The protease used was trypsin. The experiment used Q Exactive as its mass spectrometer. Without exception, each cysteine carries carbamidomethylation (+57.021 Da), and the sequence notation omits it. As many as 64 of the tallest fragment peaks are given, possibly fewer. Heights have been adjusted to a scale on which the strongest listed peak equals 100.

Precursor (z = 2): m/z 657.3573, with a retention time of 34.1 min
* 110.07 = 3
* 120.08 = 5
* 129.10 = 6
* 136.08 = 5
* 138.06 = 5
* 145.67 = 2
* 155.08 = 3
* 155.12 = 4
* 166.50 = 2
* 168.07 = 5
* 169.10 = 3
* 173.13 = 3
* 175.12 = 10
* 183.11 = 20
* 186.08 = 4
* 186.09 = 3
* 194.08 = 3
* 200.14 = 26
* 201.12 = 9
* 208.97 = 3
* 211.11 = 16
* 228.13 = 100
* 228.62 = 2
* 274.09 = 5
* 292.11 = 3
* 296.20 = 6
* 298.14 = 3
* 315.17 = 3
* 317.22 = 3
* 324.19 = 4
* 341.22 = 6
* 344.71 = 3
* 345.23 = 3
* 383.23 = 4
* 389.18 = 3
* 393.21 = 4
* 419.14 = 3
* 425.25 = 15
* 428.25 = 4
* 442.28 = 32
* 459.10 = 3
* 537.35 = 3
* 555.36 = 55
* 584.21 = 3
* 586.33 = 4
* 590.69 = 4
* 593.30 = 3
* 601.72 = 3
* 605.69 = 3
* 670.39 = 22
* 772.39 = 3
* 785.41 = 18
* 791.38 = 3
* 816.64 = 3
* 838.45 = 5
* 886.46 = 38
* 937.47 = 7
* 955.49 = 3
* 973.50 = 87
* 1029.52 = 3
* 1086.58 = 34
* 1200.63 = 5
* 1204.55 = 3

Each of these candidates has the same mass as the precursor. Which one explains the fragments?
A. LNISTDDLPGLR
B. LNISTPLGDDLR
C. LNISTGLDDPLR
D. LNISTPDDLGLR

A; LNISTDDLPGLR.

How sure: high
Peak annotations: 155.08 [PG internal]; 173.13 [IS-28 internal]; 175.12 [y1]; 183.11 [IS-18 internal]; 200.14 [a2]; 201.12 [IS internal]; 211.11 [b2-17]; 228.13 [b2]; 315.17 [NIS internal]; 324.19 [b3-17]; 341.22 [b3]; 345.23 [y3]; 393.21 [y7(2+)]; 419.14 [STDD internal]; 425.25 [y4-17]; 428.25 [b4]; 442.28 [y4]; 555.36 [y5]; 670.39 [y6]; 785.41 [y7]; 886.46 [y8]; 955.49 [y9-18]; 973.50 [y9]; 1086.58 [y10]; 1200.63 [y11]